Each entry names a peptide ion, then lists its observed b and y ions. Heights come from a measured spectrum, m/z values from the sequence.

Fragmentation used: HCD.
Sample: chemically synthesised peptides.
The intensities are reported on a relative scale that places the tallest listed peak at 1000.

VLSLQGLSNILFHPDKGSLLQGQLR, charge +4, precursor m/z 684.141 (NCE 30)
175.119 [102] [y1]
213.160 [746] [b2]
300.192 [390] [b3]
413.276 [51] [b4]
473.283 [254] [y4]
483.604 [51] [y13^3]
550.333 [119] [y10^2]
601.342 [356] [y5]
656.373 [780] [y12^2]
675.041 [322] [y18^3]
712.736 [153] [y19^3]
714.426 [237] [y6]
724.902 [475] [y13^2]
731.743 [593] [y20^3]
774.429 [475] [y21^3]
798.436 [373] [y14^2]
812.124 [51] [y22^3]
827.510 [51] [y7]
841.134 [186] [y23^3]
854.978 [796] [y15^2]
911.520 [322] [y16^2]
912.515 [51] [b9]
968.542 [508] [y17^2]
971.563 [203] [y9]
1012.058 [1000] [y18^2]
1068.600 [153] [y19^2]
1097.111 [966] [y20^2]
1099.658 [68] [y10]
1161.140 [186] [y21^2]
1311.738 [254] [y12]

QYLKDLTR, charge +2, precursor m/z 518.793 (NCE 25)
175.119 [180] [y1]
276.167 [100] [y2]
292.129 [400] [b2]
316.690 [130] [y5^2]
373.232 [190] [y6^2]
389.251 [580] [y3]
405.213 [220] [b3]
454.764 [290] [y7^2]
504.278 [880] [y4]
533.308 [10] [b4]
632.373 [680] [y5]
648.335 [120] [b5]
745.457 [1000] [y6]
761.419 [20] [b6]
862.467 [30] [b7]
908.520 [90] [y7]

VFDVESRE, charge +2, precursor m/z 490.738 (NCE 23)
247.144 [300] [b2]
362.171 [190] [b3]
391.194 [80] [y3]
417.211 [20] [b7^2]
441.204 [70] [y7^2]
461.239 [30] [b4]
520.236 [220] [y4]
619.305 [200] [y5]
734.332 [1000] [y6]
833.415 [10] [b7]
881.400 [210] [y7]

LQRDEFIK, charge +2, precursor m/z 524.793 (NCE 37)
147.113 [490] [y1]
242.150 [40] [b2]
260.197 [110] [y2]
321.664 [40] [b5^2]
395.198 [30] [b6^2]
398.251 [40] [b3]
407.265 [40] [y3]
513.278 [190] [b4]
642.321 [910] [b5]
651.335 [30] [y5]
789.389 [1000] [b6]
807.436 [50] [y6]
902.473 [190] [b7]
935.495 [40] [y7]

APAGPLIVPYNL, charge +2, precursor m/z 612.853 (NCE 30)
132.102 [100] [y1]
169.097 [30] [b2]
246.145 [280] [y2]
409.208 [50] [y3]
506.261 [300] [y4]
507.293 [100] [b6]
605.329 [140] [y5]
620.377 [400] [b7]
719.445 [1000] [b8]
979.561 [230] [b10]
1093.604 [40] [b11]

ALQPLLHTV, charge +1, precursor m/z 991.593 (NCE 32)
185.128 [160] [b2]
219.134 [60] [y2]
313.187 [510] [b3]
356.193 [1000] [y3]
410.240 [240] [b4]
469.277 [260] [y4]
523.324 [370] [b5]
582.361 [30] [y5]
636.408 [340] [b6]
679.414 [980] [y6]
773.467 [500] [b7]
807.472 [20] [y7]
874.515 [270] [b8]

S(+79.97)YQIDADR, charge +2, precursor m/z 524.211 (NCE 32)
175.119 [230] [y1]
290.146 [40] [y2]
331.069 [20] [b2]
359.180 [20] [y6^2]
361.183 [120] [y3]
459.128 [40] [b3]
476.210 [480] [y4]
589.294 [1000] [y5]
717.353 [320] [y6]
880.416 [70] [y7]

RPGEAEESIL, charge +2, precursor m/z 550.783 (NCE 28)
132.102 [230] [y1]
245.186 [100] [y2]
254.161 [30] [b2]
320.656 [30] [b6^2]
385.177 [60] [b7^2]
428.693 [220] [b8^2]
440.225 [40] [b4]
485.235 [80] [b9^2]
511.262 [40] [b5]
640.305 [120] [b6]
769.348 [210] [b7]
856.380 [1000] [b8]
969.464 [420] [b9]

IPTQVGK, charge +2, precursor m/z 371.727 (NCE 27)
147.113 [30] [y1]
204.134 [40] [y2]
211.144 [30] [b2]
303.203 [60] [y3]
315.184 [1000] [y6^2]
431.261 [60] [y4]
532.309 [260] [y5]
629.362 [640] [y6]

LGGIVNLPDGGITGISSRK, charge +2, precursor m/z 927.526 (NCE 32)
147.113 [30] [y1]
228.134 [130] [b3]
341.218 [100] [b4]
440.287 [30] [b5]
477.278 [60] [y4]
554.330 [70] [b6]
594.323 [60] [y12^2]
647.383 [40] [y6]
650.865 [30] [y13^2]
667.414 [90] [b7]
748.431 [50] [y7]
757.420 [40] [y15^2]
975.558 [280] [y10]
1090.585 [50] [y11]
1187.638 [1000] [y12]
1300.722 [110] [y13]
1414.765 [220] [y14]
1513.833 [80] [y15]